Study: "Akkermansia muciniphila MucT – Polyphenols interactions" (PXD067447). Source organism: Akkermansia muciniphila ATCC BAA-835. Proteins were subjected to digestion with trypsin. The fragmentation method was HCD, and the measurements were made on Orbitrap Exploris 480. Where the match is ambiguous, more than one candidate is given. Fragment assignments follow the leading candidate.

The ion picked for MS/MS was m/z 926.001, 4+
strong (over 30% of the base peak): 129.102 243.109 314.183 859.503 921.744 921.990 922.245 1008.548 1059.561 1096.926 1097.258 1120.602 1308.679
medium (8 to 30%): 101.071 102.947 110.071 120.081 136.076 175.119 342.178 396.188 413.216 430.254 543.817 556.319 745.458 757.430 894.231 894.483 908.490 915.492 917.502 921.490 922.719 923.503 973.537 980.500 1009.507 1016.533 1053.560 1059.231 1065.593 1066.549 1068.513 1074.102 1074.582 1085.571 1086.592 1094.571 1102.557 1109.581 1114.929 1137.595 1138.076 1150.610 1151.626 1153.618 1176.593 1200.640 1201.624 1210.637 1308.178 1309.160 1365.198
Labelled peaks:
| m/z | ion |
|---|---|
| 175.119 | y1 +R |
| 745.458 | y6 |
| 859.503 | y7 +N |
| 430.254 | y7^2 |
| 543.817 | y9^2 +NI |
| 1059.231 | y28^3 |
| 1096.926 | y29^3 +L |
| 1120.602 | y30^3 +A |
| 1153.618 | y31^3 +V |
| 1210.637 | y33^3 +GN |
| 243.109 | b3 +AGN |
| 342.178 | b4 +V |
| 413.216 | b5 +A |
| 1150.610 | b22^2 |
| 1308.178 | b25^2 +VTD |
| 1365.198 | b26^2 +N |
| 980.500 | y18-NH3^2 |
| 396.188 | b5-NH3 |
| 1109.581 | b11-H2O |
| 101.071 | a2 |
| 314.183 | a4 |
| 921.490 | parent-H2O^4 |
| 921.744 | parent-NH3^4 |
| 120.081 | Imm-F |
| 921.990 | parent-NH3^4+i |
| 922.245 | parent-NH3^4+2i |
| 1059.561 | y28^3+i |
| 1097.258 | y29^3+i |
| 1308.679 | b25^2+i |
Hits:
  AGNVALEEVIMALRTRAGQFGDVTDNINTKEIVR	90%
PTMs: none; Monoisotopic mass: 3699.9366 Da; Explained intensity: 59%; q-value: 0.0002; From protein: 2-isopropylmalate synthase (leuA, B2ULC1); Species: Akkermansia muciniphila; Stretches of unproven order: G2-N3, E7-D22, V23-D25, T29-V33